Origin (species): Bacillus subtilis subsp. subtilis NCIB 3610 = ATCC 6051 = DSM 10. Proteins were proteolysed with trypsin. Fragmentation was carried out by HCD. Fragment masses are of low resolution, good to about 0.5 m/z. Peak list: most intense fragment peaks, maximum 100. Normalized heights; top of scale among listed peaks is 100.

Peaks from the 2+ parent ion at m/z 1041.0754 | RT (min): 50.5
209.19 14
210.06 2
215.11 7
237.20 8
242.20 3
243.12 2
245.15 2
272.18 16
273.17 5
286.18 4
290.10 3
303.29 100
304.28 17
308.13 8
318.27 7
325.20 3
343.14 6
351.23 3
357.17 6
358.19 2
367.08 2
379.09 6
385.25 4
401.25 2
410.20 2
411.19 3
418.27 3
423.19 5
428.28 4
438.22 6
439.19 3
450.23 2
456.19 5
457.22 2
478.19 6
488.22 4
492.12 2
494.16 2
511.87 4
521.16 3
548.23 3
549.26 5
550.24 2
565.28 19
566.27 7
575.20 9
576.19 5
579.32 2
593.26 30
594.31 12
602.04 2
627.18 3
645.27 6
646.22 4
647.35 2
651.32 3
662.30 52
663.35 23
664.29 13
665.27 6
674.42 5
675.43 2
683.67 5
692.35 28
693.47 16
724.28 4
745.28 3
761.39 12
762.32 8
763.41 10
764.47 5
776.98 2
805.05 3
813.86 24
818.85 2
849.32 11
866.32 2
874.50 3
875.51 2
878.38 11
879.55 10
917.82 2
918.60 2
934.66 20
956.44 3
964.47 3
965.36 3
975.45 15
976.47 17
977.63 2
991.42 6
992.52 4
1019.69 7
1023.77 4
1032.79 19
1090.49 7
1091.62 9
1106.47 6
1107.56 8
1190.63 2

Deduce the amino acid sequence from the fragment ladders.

The neutral mass of the precursor (m/z 1041.0754, 2+) is 2080.136 Da.

y series, reading in from the C-terminus, initial value water plus a proton (19.018):
y2 303.29: +284.27 = a gap (could be F + H, or H + M(+15.99), or K/Q + R, in either order)
y3 418.27: +114.98 = D
y4 565.28: +147.01 = F
y5 662.30: +97.02 = P
y6 761.39: +99.09 = V
y7 874.50: +113.11 = L/I
y8 975.45: +100.95 = T
y9 1090.49: +115.04 = D
MH+ exceeds the last y ion by 990.65, corresponding to unidentified residues

b series read N-terminus first; origin at a proton (1.007):
b2 215.11: +214.10 = a gap (could be D + V, or L/I + T, in either order)
b3 272.18: +57.07 = G
b4 385.25: +113.07 = L/I
b5 456.19: +70.94 = A
b6 593.26: +137.07 = H
b7 692.35: +99.09 = V
b8 763.41: +71.06 = A
b9 878.38: +114.97 = D
b10 991.42: +113.04 = L/I
b11 1106.47: +115.05 = D

These steps get as far as [214.10 Da]GLAHVADLDTLVPFD[284.27 Da], leaving the gaps open. L = Leu or Ile.

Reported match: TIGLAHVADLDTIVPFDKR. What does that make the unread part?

The gap of 214.10 is TI, calculated 214.132.
The gap of 284.27 is KR, calculated 284.196.
Whole peptide: calculated 2080.132 Da, measured 2080.136.

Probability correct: 0.99
Annotated peaks: 215.11 b2; 272.18 b3; 286.18 y2-NH3; 303.29 y2; 357.17 a4; 385.25 b4; 401.25 y3-NH3; 418.27 y3; 428.28 a5; 438.22 b5-H2O; 456.19 b5; 457.22 b5 iso1; 548.23 y4-NH3; 565.28 y4; 566.27 y4 iso1; 575.20 b6-H2O; 593.26 b6; 594.31 b6 iso1; 645.27 y5-NH3; 662.30 y5; 663.35 y5 iso1; 674.42 b7-H2O; 675.43 b7-H2O iso1; 692.35 b7; 693.47 b7 iso1; 761.39 y6; 763.41 b8; 764.47 b8 iso1; 813.86 y14++; 874.50 y7; 875.51 y7 iso1; 878.38 b9; 975.45 y8; 991.42 b10; 992.52 b10 iso1; 1032.79 parent-NH3++; 1090.49 y9; 1106.47 b11